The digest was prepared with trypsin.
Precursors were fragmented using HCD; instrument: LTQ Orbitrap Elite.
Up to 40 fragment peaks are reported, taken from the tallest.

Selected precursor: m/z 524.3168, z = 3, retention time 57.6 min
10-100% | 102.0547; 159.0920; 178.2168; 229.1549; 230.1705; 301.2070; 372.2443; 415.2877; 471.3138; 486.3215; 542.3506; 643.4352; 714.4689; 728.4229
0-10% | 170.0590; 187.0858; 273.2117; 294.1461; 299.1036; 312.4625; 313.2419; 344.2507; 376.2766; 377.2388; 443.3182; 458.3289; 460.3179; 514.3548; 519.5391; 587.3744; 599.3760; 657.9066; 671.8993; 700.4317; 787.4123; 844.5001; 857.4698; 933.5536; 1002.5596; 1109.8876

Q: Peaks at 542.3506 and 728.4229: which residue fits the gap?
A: The residue mass of tryptophan (W) is 186.0793, which matches the gap of 186.0723.

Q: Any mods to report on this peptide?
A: Yes, the peptide is modified: a TMT 6/10/11-plex tag on the N-terminus and a TMT 6/10/11-plex tag on K9.

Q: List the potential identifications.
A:
* (+229.16)-AAVAWEAGK(+229.16)PL [99%]

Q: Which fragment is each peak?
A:
102.0547	Imm-E
159.0920	Imm-W
229.1549	y2
230.1705	cleaved tag
273.2117	a1
301.2070	b1
344.2507	a2
372.2443	b2
415.2877	internal GK(+229.16)
443.3182	a3
471.3138	b3
486.3215	internal AGK(+229.16)
514.3548	a4
542.3506	b4
643.4352	y4
671.8993	b9^2
700.4317	a5
714.4689	y5
728.4229	b5
857.4698	b6

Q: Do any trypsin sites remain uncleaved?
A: None were missed.

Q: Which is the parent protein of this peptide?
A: Alcohol dehydrogenase class-3 (Adh5, P28474), residues 10 to 20.

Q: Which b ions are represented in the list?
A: b1, b2, b3, b4, b5, b6 and b9.

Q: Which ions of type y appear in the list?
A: y2, y4 and y5.